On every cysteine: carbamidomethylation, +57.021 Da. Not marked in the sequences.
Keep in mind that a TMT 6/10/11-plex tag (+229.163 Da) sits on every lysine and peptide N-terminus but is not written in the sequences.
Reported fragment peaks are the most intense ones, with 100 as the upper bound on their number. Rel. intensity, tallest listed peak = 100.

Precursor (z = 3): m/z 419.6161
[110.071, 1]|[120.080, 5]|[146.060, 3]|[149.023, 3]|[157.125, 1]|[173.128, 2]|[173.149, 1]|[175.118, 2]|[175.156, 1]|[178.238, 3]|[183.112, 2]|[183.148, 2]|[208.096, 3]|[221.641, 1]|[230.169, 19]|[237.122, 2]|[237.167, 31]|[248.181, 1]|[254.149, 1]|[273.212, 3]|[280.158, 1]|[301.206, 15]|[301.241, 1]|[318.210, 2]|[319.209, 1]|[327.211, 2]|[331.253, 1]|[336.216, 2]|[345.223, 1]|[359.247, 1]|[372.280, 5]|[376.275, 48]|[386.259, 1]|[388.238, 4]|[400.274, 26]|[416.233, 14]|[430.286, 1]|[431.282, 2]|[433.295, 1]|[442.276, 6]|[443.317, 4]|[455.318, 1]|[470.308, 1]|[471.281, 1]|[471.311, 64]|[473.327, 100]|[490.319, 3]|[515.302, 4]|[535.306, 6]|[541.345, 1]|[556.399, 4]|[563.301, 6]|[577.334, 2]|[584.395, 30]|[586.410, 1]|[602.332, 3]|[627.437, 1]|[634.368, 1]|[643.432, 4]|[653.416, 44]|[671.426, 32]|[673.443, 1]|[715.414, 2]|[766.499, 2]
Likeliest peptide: AVAISLPK - 99%
Molecular formula: C53[13C]8H107N11[15N]2O14; Calculated monoisotopic mass: 1255.8270 Da; Precursor mass error: -0.4 ppm; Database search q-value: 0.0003; Protein: Serpin H1 (SERPINH1, A0ABI7YBK5); Neutral mass: 1255.826 Da; Residues the ladder does not order: none
Assignments: 230.169 -> cleaved tag | 237.167 -> y2^2+ | 273.212 -> a1 | 301.206 -> b1 | 359.247 -> y1-17 | 372.280 -> a2 | 376.275 -> y1 | 400.274 -> b2 | 443.317 -> a3 | 455.318 -> y2-18 | 470.308 -> y7-17^2+ | 471.311 -> b3 | 473.327 -> y2 | 556.399 -> a4 | 584.395 -> b4 | 586.410 -> y3 | 643.432 -> a5 | 653.416 -> b5-18 | 671.426 -> b5 | 673.443 -> y4 | 766.499 -> b6-18

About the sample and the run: The material is from Felis catus. Sample conditions: material: kidney cortex. The proteins underwent trypsin digestion. The instrument used was Orbitrap Fusion Lumos.